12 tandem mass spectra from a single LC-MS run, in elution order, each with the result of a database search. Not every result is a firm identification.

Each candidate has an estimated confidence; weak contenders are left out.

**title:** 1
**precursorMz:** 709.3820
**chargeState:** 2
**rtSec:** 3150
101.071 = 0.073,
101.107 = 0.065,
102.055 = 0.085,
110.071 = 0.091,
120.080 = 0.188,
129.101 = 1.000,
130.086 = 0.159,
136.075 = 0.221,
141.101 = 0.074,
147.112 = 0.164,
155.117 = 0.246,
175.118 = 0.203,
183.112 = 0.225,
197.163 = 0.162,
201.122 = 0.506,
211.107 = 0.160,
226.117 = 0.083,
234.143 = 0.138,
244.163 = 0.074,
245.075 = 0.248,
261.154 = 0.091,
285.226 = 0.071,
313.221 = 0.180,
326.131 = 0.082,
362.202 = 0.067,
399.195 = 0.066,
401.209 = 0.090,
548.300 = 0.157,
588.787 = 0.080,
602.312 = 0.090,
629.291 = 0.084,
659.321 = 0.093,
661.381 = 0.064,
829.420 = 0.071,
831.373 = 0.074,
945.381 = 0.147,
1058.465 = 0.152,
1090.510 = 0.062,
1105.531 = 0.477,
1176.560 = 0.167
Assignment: KIAP(ox)YVAHNFNK (75%); alternatively none of these (25%)
Precursor neutral mass: 1416.749 Da
Explained peaks: a1 = 101.107; imm H = 110.071; imm F = 120.080; y1-H2O = 129.101; y1-NH3 = 130.086; imm Y = 136.075; y1 = 147.112; y2 = 261.154; a3 = 285.226; b3 = 313.221; y10 2+ = 588.787; y5 = 659.321; y7 = 829.420; y9 = 1105.531; y10 = 1176.560

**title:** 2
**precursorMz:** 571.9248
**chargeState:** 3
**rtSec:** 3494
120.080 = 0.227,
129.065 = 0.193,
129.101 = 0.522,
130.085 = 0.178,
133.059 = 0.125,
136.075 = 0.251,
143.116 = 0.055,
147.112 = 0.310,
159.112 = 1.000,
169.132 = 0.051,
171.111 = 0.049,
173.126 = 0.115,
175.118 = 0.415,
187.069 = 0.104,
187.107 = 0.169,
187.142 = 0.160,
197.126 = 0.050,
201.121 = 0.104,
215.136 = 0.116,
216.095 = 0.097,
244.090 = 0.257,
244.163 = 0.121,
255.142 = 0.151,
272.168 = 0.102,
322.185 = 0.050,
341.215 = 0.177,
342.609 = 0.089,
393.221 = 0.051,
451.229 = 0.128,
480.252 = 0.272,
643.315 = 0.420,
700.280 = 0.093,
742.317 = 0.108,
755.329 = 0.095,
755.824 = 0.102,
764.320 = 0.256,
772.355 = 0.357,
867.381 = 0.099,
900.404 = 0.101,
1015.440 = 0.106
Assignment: unassigned
Precursor neutral mass: 1712.753 Da

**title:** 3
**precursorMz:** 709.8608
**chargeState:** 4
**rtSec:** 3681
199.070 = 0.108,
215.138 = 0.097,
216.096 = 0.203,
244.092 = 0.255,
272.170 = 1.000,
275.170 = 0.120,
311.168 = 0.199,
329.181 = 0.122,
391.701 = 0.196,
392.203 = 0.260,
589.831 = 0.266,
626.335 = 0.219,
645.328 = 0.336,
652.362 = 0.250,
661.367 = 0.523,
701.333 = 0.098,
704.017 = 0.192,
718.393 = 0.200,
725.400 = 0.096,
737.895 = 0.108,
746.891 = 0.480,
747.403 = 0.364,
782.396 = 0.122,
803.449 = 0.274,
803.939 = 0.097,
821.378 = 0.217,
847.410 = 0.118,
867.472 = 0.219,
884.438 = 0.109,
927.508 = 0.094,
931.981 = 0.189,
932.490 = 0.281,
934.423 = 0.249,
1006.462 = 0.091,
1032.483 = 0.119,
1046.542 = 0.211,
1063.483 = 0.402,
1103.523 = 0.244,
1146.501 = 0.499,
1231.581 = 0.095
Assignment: SVTNEDVTQEQLGGAK(me)THTTVSGVAHR (35%); alternatively none of these (65%)
Precursor neutral mass: 2835.414 Da
Explained peaks: int(VTQ-H2O) = 311.168; int(VTQ) = 329.181; y6 = 626.335; y14 2+ = 718.393; y7 = 725.400; y15-H2O 2+ = 737.895; y15 2+ = 746.891; y16 2+ = 803.449; y17 2+ = 867.472; y9 = 927.508; y18 2+ = 931.981; y18 2+ iso1 = 932.490; y20 2+ = 1046.542

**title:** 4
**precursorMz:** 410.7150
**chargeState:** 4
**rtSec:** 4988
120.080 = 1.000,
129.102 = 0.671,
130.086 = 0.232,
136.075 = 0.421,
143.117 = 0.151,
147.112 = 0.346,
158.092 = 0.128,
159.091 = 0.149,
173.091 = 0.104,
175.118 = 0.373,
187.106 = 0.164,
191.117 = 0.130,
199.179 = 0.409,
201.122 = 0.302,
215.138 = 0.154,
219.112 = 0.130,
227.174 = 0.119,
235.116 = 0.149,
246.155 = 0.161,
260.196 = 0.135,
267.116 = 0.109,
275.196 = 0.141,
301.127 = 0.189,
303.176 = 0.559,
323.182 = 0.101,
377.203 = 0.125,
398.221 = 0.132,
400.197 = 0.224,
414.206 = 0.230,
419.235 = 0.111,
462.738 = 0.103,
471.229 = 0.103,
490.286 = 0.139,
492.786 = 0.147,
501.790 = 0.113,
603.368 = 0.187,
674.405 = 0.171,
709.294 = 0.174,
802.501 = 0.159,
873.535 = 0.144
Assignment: KVWFPHELDGQGAR (90%)
Calculated monoisotopic mass: 1638.8267 Da
Protein's organism: Mus musculus
Precursor neutral mass: 1638.831 Da
Explained peaks: imm F = 120.080; y1-NH3 = 158.092; imm W = 159.091; y1 = 175.118; y2 = 246.155; y3 = 303.176; b6 2+ = 398.221; y4-NH3 = 414.206; b7 2+ = 462.738; y5-NH3 = 471.229

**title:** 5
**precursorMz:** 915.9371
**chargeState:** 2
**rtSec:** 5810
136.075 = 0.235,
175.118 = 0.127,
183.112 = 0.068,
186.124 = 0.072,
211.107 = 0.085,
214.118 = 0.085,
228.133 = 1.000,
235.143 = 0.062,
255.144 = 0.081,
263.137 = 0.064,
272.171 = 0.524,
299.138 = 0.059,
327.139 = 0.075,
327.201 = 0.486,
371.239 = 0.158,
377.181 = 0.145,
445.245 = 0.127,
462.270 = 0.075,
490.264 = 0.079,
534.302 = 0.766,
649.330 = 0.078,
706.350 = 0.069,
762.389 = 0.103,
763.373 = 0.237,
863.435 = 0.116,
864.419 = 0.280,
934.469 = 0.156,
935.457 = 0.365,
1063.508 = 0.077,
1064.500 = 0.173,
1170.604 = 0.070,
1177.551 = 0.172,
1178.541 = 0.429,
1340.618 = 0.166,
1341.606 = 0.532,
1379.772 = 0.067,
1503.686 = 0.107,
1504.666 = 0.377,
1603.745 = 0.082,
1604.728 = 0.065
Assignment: INVYYNEATGGN(deam)YVPR (99%)
Calculated monoisotopic mass: 1829.8584 Da
Protein's organism: Mus musculus
Precursor neutral mass: 1829.860 Da
Explained peaks: imm Y = 136.075; y1 = 175.118; int(NV-CO) = 186.124; b2-NH3 = 211.107; int(NV) = 214.118; b2 = 228.133; int(VY-CO) = 235.143; y2-NH3 = 255.144; int(VY) = 263.137; y2 = 272.171; b3 = 327.201; y3 = 371.239; int(NVY) = 377.181; a4 = 462.270; b4 = 490.264; y4 = 534.302; y5 = 649.330; y6 = 706.350; y7 = 763.373; y8 = 864.419; y9 = 935.457; y10 = 1064.500; y11 = 1178.541; y12 = 1341.606; y13 = 1504.666; y14 = 1603.745

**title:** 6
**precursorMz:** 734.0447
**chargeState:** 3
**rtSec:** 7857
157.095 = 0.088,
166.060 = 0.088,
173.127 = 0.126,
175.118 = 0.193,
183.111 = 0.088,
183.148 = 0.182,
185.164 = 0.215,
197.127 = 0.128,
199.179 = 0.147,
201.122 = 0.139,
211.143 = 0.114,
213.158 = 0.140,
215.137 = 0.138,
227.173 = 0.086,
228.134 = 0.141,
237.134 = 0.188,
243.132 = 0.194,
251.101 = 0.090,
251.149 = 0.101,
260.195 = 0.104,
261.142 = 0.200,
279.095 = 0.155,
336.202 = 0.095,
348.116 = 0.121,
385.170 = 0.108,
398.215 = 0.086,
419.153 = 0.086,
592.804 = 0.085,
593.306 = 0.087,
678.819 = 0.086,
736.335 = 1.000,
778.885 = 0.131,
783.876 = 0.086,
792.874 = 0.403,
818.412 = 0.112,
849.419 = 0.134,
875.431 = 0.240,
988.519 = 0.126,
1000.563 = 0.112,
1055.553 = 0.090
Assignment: VHVTK(me)DM(ox)TLEGDDLILEIE (70%); alternatively VHVTKD(me)M(ox)TLEGDDLILEIE (15%); alternatively none of these (15%)
These differ only in where the modification sits.
Precursor neutral mass: 2199.112 Da
Explained peaks for the leading candidate: int(VT-CO) = 173.127; int(VT-H2O) = 183.111; int(TL-H2O) = 197.127; int(LI-CO) = 199.179; int(VT) = 201.122; int(TL) = 215.137; int(LI) = 227.173; b2 = 237.134; y2-H2O = 243.132; y2 = 261.142; b3 = 336.202; b10 2+ = 592.804; b10 2+ iso1 = 593.306; b12 2+ = 678.819; b13 2+ = 736.335; b14-H2O 2+ = 783.876; b14 2+ = 792.874; b15 2+ = 849.419; b9 = 1055.553

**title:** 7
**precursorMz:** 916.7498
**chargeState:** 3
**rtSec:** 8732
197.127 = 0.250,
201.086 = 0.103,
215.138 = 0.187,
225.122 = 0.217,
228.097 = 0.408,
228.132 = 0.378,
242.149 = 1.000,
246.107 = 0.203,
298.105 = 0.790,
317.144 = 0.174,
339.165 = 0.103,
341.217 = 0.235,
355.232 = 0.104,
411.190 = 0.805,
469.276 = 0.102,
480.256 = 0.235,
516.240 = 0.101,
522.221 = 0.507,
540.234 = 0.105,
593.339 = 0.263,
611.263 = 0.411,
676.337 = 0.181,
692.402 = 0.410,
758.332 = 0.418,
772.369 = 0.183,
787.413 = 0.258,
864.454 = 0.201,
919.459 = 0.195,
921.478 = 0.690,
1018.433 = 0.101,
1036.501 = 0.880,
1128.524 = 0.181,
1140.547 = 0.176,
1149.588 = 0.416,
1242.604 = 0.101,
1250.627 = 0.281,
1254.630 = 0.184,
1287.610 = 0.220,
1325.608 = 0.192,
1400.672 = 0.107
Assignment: SSAAQAIHPGYGFLSENMEFAELC(triox)K (85%); alternatively none of these (15%)
Calculated monoisotopic mass: 2747.2207 Da
Protein's organism: Mus musculus
Precursor neutral mass: 2747.228 Da
Explained peaks: b3-H2O = 228.097; b3 = 246.107; y2 = 298.105; b4 = 317.144; y3 = 411.190; b6 = 516.240; y4-H2O = 522.221; y4 = 540.234; y5 = 611.263; y6 = 758.332; y8 = 1018.433; b12 = 1140.547; b13 = 1287.610; b14 = 1400.672

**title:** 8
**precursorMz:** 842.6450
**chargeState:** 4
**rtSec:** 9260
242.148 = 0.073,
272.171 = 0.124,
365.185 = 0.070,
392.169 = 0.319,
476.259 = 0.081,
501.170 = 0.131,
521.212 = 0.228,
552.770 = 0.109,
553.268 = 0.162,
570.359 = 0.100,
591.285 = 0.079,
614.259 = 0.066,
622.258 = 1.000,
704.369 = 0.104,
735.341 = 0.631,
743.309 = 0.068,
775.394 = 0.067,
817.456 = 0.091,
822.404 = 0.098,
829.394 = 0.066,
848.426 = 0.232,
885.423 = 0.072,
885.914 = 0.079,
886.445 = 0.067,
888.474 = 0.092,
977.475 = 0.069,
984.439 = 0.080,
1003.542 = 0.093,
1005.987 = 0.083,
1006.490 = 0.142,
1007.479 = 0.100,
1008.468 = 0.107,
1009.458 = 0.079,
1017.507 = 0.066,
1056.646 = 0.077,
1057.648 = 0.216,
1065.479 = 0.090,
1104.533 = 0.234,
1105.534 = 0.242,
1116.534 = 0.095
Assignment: AGLPC(cam)QDLEFVQFHPTGIYGAGC(cam)LITEGC(cam)R with an M+1 precursor (60%); alternatively AGLPC(cam)QDLEFVQ(deam)FHPTGIYGAGC(cam)LITEGC(cam)R (15%); alternatively AGLPC(cam)Q(deam)DLEFVQFHPTGIYGAGC(cam)LITEGC(cam)R (5%); alternatively none of these (20%)
Protein's organism: Mus musculus
Precursor neutral mass: 3366.551 Da (M+1 peak)
Explained peaks for the leading candidate: b3 = 242.148; y3 = 392.169; y4 = 521.212; int(PC(cam)QDL) = 614.259; y5 = 622.258; y6 = 735.341; y7 = 848.426; b9 = 984.439; b18 2+ = 1005.987; b18 2+ iso1 = 1006.490; y9 = 1065.479

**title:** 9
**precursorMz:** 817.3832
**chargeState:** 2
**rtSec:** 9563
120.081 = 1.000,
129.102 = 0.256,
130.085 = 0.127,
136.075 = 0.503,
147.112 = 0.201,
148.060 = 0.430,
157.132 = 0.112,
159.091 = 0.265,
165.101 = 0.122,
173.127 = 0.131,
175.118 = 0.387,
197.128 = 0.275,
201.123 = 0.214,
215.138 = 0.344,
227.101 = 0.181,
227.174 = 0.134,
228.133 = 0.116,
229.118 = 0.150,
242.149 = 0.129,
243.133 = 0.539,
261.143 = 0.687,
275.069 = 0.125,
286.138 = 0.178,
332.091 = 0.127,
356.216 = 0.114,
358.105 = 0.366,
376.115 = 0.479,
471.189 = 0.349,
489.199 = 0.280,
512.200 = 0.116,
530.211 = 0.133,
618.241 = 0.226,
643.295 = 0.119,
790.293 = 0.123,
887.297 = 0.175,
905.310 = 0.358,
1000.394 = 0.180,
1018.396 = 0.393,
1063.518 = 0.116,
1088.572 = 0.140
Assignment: (fo)-DMTLEGDDLILEIE (85%); alternatively none of these (15%)
Calculated monoisotopic mass: 1632.7440 Da
Precursor neutral mass: 1632.752 Da
Explained peaks: y1 = 148.060; int(TL-H2O) = 197.128; int(DL-CO) = 201.123; int(TL) = 215.138; int(LI) = 227.174; int(DL) = 229.118; y2-H2O = 243.133; y2 = 261.143; b2 = 275.069; int(ILE) = 356.216; b3-H2O = 358.105; b3 = 376.115; b4-H2O = 471.189; b4 = 489.199; b5 = 618.241; b7 = 790.293; b8-H2O = 887.297; b8 = 905.310; b9-H2O = 1000.394; b9 = 1018.396

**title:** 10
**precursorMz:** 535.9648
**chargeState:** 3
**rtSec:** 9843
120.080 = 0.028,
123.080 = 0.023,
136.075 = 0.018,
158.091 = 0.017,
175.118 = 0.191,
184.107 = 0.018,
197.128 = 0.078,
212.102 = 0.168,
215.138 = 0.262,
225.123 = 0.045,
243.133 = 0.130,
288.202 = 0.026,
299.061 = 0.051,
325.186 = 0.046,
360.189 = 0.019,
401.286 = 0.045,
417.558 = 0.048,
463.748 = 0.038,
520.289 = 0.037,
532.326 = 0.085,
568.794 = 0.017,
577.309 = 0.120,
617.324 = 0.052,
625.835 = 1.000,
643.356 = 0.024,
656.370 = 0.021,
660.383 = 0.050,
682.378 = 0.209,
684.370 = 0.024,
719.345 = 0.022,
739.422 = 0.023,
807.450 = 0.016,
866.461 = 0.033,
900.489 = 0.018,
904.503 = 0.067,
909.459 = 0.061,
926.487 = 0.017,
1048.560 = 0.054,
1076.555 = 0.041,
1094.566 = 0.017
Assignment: no confident match
Precursor neutral mass: 1604.873 Da

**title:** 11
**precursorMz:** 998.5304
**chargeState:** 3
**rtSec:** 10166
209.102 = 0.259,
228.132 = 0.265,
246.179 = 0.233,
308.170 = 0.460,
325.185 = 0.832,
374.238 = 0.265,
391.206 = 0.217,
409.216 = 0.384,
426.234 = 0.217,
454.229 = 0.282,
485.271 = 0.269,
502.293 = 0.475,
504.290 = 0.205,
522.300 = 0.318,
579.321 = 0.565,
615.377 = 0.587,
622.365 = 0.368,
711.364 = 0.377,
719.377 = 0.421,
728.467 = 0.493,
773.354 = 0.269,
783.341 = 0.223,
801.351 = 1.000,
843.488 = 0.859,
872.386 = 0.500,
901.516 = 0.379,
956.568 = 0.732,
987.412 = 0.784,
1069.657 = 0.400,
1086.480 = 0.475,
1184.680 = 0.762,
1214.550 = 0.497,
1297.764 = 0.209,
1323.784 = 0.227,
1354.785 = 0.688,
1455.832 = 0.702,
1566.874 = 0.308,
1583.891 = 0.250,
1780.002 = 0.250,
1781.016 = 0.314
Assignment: AHVTLGC(triox)AADVQPVQTGLDLLDILQQVK (85%); alternatively none of these (15%)
Calculated monoisotopic mass: 2992.5539 Da
Protein's organism: Mus musculus
Precursor neutral mass: 2992.569 Da
Explained peaks: b2 = 209.102; int(VQ) = 228.132; y2 = 246.179; b3 = 308.170; int(VQP) = 325.185; y3 = 374.238; b4-H2O = 391.206; b4 = 409.216; int(PVQT) = 426.234; y4-NH3 = 485.271; y4 = 502.293; b5-H2O = 504.290; b5 = 522.300; b6 = 579.321; y5 = 615.377; y6 = 728.467; a8 = 773.354; b8-H2O = 783.341; b8 = 801.351; y7 = 843.488; b9 = 872.386; y8 = 956.568; b10 = 987.412; y9 = 1069.657; b11 = 1086.480; y10 = 1184.680; y11 = 1297.764; y12 = 1354.785; y13 = 1455.832; y14-NH3 = 1566.874; y14 = 1583.891; y16 = 1780.002; y16 iso1 = 1781.016

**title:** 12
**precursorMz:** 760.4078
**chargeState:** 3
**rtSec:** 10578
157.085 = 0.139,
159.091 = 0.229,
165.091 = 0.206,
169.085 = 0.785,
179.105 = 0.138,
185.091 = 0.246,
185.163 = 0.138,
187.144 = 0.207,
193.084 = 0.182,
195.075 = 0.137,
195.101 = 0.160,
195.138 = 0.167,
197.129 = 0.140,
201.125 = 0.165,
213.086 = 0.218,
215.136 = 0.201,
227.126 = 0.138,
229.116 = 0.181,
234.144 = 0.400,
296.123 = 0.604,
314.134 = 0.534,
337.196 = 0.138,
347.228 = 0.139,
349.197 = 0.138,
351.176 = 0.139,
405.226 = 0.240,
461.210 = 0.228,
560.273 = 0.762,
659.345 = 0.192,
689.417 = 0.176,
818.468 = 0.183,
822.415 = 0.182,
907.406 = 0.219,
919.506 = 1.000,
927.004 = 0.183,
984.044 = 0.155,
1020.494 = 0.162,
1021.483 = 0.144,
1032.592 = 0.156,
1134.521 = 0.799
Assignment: DPTLTDELLNILTELTQLSK and a sodium ion in place of a proton (+21.982 Da), position not fixed by the fragments (90%)
Protein's organism: Mus musculus
Precursor neutral mass: 2278.202 Da
Explained peaks: a2 = 185.091; int(TL-CO) = 187.144; b2-H2O = 195.075; int(TL-H2O) = 197.129; int(LS) = 201.125; b2 = 213.086; int(TL) = 215.136; y2 = 234.144; b3-H2O = 296.123; b3 = 314.134; y3 = 347.228; y6 = 689.417; y7 = 818.468; b8 = 907.406; y8 = 919.506; y16 2+ = 927.004; b9 = 1020.494; y9 = 1032.592; b10 = 1134.521

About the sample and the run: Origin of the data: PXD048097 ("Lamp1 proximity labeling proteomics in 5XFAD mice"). Sampled organism(s): Mus musculus. The sample: treatment: proximity labeling with Lamp1 bait. Enzymatic digestion was performed using trypsin. Acquired on Q Exactive with HCD.